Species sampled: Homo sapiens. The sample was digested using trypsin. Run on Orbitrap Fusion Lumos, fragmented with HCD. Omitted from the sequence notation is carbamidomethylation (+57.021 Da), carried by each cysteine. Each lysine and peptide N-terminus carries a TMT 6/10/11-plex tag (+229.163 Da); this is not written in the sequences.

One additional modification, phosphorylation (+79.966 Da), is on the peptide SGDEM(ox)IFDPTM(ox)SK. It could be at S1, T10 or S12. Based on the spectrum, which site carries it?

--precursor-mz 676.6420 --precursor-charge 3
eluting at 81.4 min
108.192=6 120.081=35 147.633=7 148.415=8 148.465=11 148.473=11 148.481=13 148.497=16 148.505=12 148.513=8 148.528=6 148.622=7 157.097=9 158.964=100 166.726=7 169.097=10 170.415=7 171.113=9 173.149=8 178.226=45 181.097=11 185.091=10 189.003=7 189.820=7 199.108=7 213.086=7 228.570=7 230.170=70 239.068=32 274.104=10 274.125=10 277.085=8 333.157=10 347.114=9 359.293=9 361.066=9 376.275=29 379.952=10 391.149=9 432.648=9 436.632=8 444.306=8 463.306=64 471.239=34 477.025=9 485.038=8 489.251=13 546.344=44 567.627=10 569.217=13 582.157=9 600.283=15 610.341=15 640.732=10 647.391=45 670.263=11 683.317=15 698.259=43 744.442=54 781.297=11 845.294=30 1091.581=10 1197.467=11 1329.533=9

The peptide is S(ph)GDEM(ox)IFDPTM(ox)SK; the site is S1. What is seen for b3 at 569.217, b4 at 698.259 and b5 at 845.294 fits S1 and does not fit T10. y2 at 463.306, b4 at 698.259 and b5 at 845.294 will fit S1 but will not fit S12.

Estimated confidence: high, 99%
Peaks accounted for: 376.28 = y1; 463.31 = y2; 610.34 = y3; 569.22 = b3; 698.26 = b4; 845.29 = b5; 546.34 = y3-64; 647.39 = y4-64; 744.44 = y5-64; 471.24 = b3-98; 600.28 = b4-98; 781.30 = b5-64; 670.26 = a4; 120.08 = immonium F; 230.17 = whole tag